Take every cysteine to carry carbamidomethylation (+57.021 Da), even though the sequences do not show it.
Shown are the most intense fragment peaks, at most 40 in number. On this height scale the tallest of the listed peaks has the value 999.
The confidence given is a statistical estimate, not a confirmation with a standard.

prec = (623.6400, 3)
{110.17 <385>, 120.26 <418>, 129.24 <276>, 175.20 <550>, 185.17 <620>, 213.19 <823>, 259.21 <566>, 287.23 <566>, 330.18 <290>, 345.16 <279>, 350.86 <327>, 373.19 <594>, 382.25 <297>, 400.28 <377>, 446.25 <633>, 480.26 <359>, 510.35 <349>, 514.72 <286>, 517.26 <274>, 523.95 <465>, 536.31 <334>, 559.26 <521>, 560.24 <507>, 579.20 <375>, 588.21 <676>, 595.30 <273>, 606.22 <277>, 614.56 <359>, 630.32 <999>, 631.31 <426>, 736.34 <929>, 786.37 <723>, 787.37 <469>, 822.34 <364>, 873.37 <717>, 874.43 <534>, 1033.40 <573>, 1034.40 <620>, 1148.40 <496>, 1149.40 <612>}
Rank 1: (+26)-LFLCCADNLISGNAFK
Probability correct: 0.40
Fragment matches: y7+ at 736.34 | y11+ at 1149.40 | a2+ at 259.21 | b2+ at 287.23 | immonium F at 120.26 | b3+ at 400.28 | y5+ at 536.31 | b3-H2O+ at 382.25 | y6-NH3+ at 606.22 | y1-H2O+ at 129.24

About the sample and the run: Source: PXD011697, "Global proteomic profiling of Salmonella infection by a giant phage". Organism(s): Salmonella phage SPN3US. Sample details: material: cells; medium: M9CA medium with glucose. Protein digestion was performed with trypsin. Which instrument? Orbitrap Fusion Lumos. Fragments were measured at unit resolution, so match them within 0.5 m/z.